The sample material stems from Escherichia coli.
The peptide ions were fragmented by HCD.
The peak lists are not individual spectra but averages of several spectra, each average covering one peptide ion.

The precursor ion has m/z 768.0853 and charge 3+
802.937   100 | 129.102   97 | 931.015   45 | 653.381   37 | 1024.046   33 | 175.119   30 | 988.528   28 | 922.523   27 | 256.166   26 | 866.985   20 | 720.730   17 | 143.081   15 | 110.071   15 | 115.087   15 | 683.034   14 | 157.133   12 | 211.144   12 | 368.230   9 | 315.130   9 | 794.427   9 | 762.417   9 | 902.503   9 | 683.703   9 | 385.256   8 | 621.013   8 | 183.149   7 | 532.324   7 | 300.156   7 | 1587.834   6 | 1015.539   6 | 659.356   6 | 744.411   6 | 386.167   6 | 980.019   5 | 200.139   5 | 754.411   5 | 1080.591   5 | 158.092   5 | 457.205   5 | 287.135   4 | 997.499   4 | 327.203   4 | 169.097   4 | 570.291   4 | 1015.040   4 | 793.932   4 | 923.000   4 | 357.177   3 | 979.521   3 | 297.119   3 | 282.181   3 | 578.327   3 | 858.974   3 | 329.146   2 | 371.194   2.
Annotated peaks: 175.119 is y1, 385.256 is y3, 532.324 is y4, 922.523 is y8, 653.381 is y11++, 754.411 is y13++, 802.937 is y14++, 866.985 is y15++, 902.503 is y16++, 931.015 is y17++, 988.528 is y18++, 1024.046 is y19++, 683.034 is y19+++, 1080.591 is y20++, 720.730 is y20+++, 744.411 is y21+++, 143.081 is b2, 256.166 is b3, 327.203 is b4, 570.291 is b7, 997.499 is b11, 158.092 is y1-NH3, 368.230 is y3-NH3, 1587.834 is y14-NH3, 793.932 is y14-H2O++, 794.427 is y14-NH3++, 980.019 is y18-NH3++, 1015.040 is y19-H2O++, 1015.539 is y19-NH3++, 115.087 is a2, 762.417 is prec-NH3+++, 183.149 is int(PL-CO), 200.139 is int(AK), 211.144 is int(PL), 300.156 is int(IAD), 315.130 is int(ADGA), 357.177 is int(IADG), 371.194 is int(AIAD), 110.071 is immonium H
ID: AAIADGAKPSDLNRPGHVFPLR (very strong, 99%)
Formula: C102H164N32O29
Theoretical neutral mass: 2301.2342 Da
Intensity explained: 77%
Bonds covered: 14 of 21
Organism: Escherichia coli
Residues whose order the peaks leave open: S10-D11, L12-R14, P15-V18, P20-L21